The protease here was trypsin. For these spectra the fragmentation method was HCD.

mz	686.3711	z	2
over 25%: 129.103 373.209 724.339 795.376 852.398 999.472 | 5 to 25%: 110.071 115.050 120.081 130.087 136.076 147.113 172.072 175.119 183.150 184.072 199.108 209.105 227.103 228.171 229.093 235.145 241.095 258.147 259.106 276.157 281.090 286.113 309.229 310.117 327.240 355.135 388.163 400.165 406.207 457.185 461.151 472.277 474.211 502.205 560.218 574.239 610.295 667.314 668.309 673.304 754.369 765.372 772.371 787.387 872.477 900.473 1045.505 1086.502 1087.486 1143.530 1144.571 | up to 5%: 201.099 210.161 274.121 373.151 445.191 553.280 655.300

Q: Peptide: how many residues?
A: 12 amino acid residues.

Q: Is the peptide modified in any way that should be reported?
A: No.

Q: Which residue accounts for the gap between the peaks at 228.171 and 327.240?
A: A difference of 99.069 is observed; it matches valine (V), residue mass 99.068.

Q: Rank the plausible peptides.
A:
1. KVVTEDDIVPEK	0.99

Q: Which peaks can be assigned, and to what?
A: 129.10 (y1-H2O) | 130.09 (y1-NH3) | 147.11 (y1) | 210.16 (b2-H2O) | 228.17 (b2) | 258.15 (y2-H2O) | 276.16 (y2) | 309.23 (b3-H2O) | 327.24 (b3) | 373.21 (y3) | 445.19 (int VTED) | 461.15 (int TEDD) | 472.28 (y4) | 787.39 (b7) | 872.48 (a8) | 900.47 (b8) | 1045.51 (y9) | 1144.57 (y10)

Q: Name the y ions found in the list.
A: y1, y2, y3, y4, y9 and y10.